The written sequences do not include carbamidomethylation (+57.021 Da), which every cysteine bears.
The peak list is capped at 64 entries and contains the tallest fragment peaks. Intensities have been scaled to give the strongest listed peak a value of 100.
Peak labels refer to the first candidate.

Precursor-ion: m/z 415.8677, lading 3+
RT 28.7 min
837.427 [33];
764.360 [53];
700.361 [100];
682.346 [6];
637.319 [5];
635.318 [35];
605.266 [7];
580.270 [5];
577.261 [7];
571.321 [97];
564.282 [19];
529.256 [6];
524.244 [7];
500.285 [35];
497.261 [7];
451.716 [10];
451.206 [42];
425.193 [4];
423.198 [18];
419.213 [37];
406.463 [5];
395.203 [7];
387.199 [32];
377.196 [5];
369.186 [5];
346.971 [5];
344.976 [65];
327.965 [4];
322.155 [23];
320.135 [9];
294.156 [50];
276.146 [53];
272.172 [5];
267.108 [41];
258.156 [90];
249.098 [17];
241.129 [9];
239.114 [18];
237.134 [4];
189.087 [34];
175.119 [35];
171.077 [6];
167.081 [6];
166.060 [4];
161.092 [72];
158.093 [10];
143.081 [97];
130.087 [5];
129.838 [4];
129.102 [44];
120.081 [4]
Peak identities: 175.119 -> y1+ +R; 322.155 -> y2+ +M(ox); 564.282 -> y4+ +LE; 635.318 -> y5+ +A; 764.360 -> y6+ +E; 529.256 -> y9++ +GVH; 189.087 -> b2+ +ST; 158.093 -> y1-NH3+; 258.156 -> y2-CH4SO+; 387.199 -> y3-CH4SO+; 500.285 -> y4-CH4SO+; 571.321 -> y5-CH4SO+; 700.361 -> y6-CH4SO+; 837.427 -> y7-CH4SO+; 497.261 -> y9-CH4SO++; 171.077 -> b2-H2O+; 161.092 -> a2+; 294.156 -> internal-GVH; 395.203 -> internal-TGVH; 423.198 -> internal-GVHE
Shortlist:
- STGVHEALEM(ox)R | 0.99
Calculated mass: 1244.5819 Da; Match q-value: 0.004; From protein: Enolase 1 (ENO1, P00924); Position in protein: 40-50; Taxon: Saccharomyces cerevisiae; Order taken from the database: S1-T2, G3-H5, L8-E9

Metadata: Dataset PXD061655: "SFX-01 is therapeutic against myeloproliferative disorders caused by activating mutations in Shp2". Derived from Mus musculus. The sample: material: CD11b+ myeloid bone marrow cells; genotype: Ptpn11 D61G heterozygous; time: 2 h; medium: serum-free medium; extract: TiO2-enriched phosphopeptides. The peptides result from digestion with trypsin. Acquisition was done on Q Exactive.